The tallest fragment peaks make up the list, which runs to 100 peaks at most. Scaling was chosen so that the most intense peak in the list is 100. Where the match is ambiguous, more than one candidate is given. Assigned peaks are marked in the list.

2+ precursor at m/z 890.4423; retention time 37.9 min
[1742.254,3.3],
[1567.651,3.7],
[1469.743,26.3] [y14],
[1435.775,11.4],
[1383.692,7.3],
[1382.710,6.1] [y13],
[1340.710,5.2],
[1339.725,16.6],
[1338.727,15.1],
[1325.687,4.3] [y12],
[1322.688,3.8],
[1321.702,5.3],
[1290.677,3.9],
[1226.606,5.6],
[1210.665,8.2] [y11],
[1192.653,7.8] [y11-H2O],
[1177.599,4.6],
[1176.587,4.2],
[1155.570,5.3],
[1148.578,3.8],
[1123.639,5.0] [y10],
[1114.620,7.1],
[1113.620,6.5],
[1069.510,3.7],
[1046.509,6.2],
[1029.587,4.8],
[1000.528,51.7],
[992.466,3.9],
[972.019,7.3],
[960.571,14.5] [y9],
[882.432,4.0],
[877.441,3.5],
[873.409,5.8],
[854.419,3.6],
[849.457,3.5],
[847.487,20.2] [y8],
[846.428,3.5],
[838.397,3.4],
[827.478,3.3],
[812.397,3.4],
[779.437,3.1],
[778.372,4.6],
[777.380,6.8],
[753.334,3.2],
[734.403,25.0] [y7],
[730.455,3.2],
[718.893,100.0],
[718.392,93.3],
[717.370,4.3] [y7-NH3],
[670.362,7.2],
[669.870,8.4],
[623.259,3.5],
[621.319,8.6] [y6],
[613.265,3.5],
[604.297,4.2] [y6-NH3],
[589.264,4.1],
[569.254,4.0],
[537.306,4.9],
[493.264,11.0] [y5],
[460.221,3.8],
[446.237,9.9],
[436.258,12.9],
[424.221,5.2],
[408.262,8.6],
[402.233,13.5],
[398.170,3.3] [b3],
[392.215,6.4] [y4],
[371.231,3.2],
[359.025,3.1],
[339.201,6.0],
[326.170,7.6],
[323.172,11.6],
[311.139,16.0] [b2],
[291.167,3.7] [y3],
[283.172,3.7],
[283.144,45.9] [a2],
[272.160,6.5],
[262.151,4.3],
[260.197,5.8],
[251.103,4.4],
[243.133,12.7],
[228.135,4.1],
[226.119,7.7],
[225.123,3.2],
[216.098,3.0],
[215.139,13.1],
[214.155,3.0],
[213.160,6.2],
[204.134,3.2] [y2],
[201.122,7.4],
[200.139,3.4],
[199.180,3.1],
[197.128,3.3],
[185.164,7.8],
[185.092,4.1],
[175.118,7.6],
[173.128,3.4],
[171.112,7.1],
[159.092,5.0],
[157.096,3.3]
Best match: FYSGDSYIILQTTSGK (confidence 0.99)
Modified residues: none; Chemical formula: C81H122N18O27; Calculated mass: 1778.8727 Da; Mass error: -1.5 ppm; Explained intensity: 24%; Cleavages seen: 13 of 15; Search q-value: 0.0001; Measured neutral mass: 1778.870 Da

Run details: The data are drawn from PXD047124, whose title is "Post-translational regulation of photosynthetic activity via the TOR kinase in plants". The biological material was derived from Nicotiana benthamiana. The sample: material: leaf; treatment: biotin labelling; time: 2 h; extract: streptavidin enrichment of biotinylated proteins. The protease used was trypsin. For these measurements the instrument was Q Exactive and fragmentation was done by HCD.